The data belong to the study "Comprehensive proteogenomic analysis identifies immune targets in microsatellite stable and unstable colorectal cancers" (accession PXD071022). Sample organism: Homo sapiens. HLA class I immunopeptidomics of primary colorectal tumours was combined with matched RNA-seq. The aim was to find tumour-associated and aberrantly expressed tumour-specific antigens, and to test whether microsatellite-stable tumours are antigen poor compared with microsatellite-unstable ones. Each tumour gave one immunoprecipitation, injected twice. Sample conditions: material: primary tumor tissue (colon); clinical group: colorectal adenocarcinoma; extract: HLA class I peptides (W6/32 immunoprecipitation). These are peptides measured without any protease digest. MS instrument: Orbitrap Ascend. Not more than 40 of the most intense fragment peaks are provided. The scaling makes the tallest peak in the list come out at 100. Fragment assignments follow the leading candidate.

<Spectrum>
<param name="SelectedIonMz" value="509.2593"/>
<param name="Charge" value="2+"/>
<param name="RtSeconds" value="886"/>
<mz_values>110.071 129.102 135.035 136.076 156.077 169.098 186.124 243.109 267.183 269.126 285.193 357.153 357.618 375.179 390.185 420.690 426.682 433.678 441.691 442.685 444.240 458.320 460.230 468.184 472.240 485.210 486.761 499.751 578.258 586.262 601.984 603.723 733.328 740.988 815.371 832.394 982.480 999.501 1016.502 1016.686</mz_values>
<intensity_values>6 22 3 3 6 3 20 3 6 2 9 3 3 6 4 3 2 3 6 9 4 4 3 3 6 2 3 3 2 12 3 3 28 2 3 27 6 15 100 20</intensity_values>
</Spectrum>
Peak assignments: 156.08 = y1 +H; 243.11 = y2 +S; 357.15 = y3 +N; 485.21 = y4 +Q; 586.26 = y5 +T; 733.33 = y6 +F; 832.39 = y7 +V; 186.12 = b2 +GK; 285.19 = b3 +V; 468.18 = y4-NH3; 815.37 = y7-NH3; 472.24 = y8-NH3(2+); 169.10 = b2-NH3; 267.18 = b3-H2O; 110.07 = imm(H)
Peptide candidates:
1) GKVFTQNSH 99%
Molecular formula: C44H68N14O14
Cleavages seen: 7 of 8
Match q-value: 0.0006
Order not shown by the fragments: G1-K2